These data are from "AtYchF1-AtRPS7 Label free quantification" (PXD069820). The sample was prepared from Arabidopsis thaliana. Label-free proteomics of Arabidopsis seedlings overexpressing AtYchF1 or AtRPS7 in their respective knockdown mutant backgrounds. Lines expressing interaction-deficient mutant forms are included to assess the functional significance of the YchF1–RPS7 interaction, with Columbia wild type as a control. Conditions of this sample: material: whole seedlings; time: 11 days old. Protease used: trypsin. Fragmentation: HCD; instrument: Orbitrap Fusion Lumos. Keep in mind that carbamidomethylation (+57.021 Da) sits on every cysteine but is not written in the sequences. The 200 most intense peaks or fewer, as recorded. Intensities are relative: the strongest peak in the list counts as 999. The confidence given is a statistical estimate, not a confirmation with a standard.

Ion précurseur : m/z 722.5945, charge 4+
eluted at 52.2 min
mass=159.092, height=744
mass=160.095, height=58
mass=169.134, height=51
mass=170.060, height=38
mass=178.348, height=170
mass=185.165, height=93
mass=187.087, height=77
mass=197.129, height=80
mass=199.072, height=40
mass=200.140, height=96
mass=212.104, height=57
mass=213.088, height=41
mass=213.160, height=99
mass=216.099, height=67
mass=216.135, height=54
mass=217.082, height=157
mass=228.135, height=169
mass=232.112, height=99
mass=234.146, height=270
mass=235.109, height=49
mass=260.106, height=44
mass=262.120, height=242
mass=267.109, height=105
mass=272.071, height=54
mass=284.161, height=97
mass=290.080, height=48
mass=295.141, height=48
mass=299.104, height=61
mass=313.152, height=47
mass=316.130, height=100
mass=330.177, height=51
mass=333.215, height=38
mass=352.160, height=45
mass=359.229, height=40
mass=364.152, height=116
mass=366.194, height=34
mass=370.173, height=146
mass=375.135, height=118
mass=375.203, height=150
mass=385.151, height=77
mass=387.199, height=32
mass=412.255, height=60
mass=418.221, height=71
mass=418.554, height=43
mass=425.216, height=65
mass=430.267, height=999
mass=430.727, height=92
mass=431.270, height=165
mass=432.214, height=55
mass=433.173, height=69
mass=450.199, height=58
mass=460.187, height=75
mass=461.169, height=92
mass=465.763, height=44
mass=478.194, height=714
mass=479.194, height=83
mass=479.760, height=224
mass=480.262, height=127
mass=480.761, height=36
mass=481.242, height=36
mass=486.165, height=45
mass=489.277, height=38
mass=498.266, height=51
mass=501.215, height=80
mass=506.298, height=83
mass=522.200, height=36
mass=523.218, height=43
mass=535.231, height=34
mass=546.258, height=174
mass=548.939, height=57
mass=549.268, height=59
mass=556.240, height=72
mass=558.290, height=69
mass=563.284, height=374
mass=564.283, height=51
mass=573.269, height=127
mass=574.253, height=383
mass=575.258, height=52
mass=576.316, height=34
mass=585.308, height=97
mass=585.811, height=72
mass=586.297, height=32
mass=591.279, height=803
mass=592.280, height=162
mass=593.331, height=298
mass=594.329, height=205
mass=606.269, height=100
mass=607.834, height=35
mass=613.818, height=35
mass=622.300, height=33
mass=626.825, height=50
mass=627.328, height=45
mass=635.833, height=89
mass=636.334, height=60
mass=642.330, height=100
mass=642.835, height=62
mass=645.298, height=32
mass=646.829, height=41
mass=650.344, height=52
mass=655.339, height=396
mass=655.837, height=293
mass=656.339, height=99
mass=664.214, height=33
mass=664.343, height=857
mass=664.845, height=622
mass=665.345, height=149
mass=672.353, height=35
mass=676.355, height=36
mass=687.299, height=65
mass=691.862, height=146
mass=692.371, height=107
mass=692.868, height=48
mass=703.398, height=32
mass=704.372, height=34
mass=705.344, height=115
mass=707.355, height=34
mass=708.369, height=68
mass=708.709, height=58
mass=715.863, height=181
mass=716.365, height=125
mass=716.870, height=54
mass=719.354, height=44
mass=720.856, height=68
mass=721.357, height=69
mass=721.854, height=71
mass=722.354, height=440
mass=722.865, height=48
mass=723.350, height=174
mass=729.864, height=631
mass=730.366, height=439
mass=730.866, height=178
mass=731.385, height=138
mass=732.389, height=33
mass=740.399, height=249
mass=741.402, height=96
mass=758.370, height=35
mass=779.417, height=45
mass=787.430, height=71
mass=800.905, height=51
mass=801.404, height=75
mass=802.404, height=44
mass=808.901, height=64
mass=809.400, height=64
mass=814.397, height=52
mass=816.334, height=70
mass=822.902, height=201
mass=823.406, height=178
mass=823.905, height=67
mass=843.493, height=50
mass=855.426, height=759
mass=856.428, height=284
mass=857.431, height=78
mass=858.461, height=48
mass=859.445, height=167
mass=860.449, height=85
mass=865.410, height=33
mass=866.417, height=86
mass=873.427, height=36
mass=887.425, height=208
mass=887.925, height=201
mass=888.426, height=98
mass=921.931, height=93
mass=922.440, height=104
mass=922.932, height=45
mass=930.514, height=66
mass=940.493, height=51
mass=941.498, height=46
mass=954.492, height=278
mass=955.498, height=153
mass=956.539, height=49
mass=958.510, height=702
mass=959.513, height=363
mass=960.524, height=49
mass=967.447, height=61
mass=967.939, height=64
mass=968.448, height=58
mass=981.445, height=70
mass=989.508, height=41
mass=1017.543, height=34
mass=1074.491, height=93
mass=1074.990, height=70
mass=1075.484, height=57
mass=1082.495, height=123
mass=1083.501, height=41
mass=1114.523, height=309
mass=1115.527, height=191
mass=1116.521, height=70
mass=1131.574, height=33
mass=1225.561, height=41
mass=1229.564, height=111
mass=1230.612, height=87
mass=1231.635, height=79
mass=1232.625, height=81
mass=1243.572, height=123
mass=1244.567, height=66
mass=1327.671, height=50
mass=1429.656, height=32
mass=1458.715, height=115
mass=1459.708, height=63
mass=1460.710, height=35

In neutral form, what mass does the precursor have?
Computed: 2886.349 Da. Method: (m/z − 1.00728) × 4.

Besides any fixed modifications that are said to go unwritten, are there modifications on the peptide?
No, none to report.

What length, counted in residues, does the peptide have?
24 residues.

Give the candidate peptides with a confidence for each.
HETLLHQVPNTGMWECVDFYPVSK
Reliability: firm, 99%
Competing matches: none

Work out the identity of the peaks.
y(4) (430.267), b(12)^2 (664.343), y(7) (855.426), imm W (159.092), b(8) (958.510), b(13)^2 (729.864), b(12)^2 13C (664.845), b(13)^2 13C (730.366), b(12)-H2O^2 (655.339), b(8) 13C (959.513), y(9) (1114.523), y(5) (593.331), b(12)-H2O^2 13C (655.837), y(7) 13C (856.428), y(8) (954.492), y(2) (234.146), y(6) (740.399), b(8)^2 (479.760), b(15)^2 (887.425), y(5) 13C (594.329), b(14)^2 (822.902), b(15)^2 13C (887.925), y(9) 13C (1115.527), b(13)^2 13C2 (730.866), b(14)^2 13C (823.406), QV internal (228.135), b(7) (859.445), y(4) 13C (431.270), y(8) 13C (955.498), b(12)^2 13C2 (665.345), PNTG internal (370.173), b(6) (731.385), b(8)^2 13C (480.262), y(10) (1243.572), CVD internal (375.135), b(13) (1458.715), b(20)^2 (1229.564), b(2) (267.109), WE internal (316.130), CV-CO internal (232.112), b(12)-H2O^2 13C2 (656.339), b(15)^2 13C2 (888.426), PVS internal (284.161), b(10)^2 (585.308), y(6) 13C (741.402), QV-CO internal (200.140), b(18)^2 (1074.491), b(11)^2 (635.833), b(7) 13C (860.449), PNTGM internal (501.215), VP internal (197.129), y(7) 13C2 (857.431), b(10)^2 13C (585.811), b(13)-H2O^2 13C2 (721.854), y(9) 13C2 (1116.521), b(18)^2 13C (1074.990), b(13)-H2O^2 13C (721.357), b(13)-H2O^2 (720.856), NT internal (216.099), b(14)^2 13C2 (823.905), a(8) (930.514), y(10) 13C (1244.567), b(13) 13C (1459.708), b(16)^2 (967.447), y(4)-H2O (412.255), b(11)^2 13C (636.334), imm W 13C (160.095), PN internal (212.104), b(18)^2 13C2 (1075.484), b(14)^3 (548.939), EC-H2O internal (272.071), y(2)-H2O (216.135), b(14)-NH3^2 (814.397), VP-CO internal (169.134), b(11)-H2O^2 (626.825), b(12) (1327.671), b(8) 13C2 (960.524), PNT-H2O internal (295.141), EC internal (290.080), PNT internal (313.152), b(11)-H2O^2 13C (627.328), CV internal (260.106), DFYP internal (523.218), y(10)-H2O (1225.561), y(3) (333.215), b(8)^2 13C2 (480.761), CVDF internal (522.200), b(4) (481.242), b(13) 13C2 (1460.710), b(6)^2 (366.194), b(5)-H2O (576.316), b(6) 13C (732.389), y(11) (1429.656), b(16)^3 (645.298)